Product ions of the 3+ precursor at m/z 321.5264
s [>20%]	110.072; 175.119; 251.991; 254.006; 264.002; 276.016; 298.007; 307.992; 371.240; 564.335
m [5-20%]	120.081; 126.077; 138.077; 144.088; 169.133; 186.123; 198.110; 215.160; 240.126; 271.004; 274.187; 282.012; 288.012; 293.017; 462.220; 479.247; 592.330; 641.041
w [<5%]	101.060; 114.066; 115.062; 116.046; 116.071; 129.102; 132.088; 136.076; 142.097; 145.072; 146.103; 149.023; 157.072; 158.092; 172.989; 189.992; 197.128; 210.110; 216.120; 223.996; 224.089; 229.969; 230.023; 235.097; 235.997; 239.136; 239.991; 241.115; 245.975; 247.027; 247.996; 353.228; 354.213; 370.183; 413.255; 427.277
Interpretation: HRQGLPVR - secure
Calculated mass: 961.5570 Da
Precursor error: +0.4 ppm
Intensity explained: 24%
From protein: Small ribosomal subunit protein uS13 (rpsM, P73299)
Stretches of unproven order: R2-G4
Peak identities: 175.119 (y1), 274.187 (y2), 371.240 (y3), 186.123 (y3^2), 413.255 (y7^2), 479.247 (b4), 240.126 (b4^2), 592.330 (b5), 158.092 (y1-NH3), 353.228 (y3-H2O), 354.213 (y3-NH3), 462.220 (b4-NH3), 564.335 (a5), 110.072 (imm H)

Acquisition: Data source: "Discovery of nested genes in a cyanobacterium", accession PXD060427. Sample organism: Synechocystis sp. PCC 6803. Experimental condition: strain: PCC 6803 wild type; material: cells; genotype: wild type carrying rhamnose-inducible FLAG-tagged protein plasmid; medium: CD medium, high-density cultivation; time: 24 h after rhamnose induction; extract: anti-FLAG co-immunoprecipitation eluate. The protein sample was treated with trypsin for digestion. Source instrument: Q Exactive HF. Note that fragments of known charge are reported as if singly charged.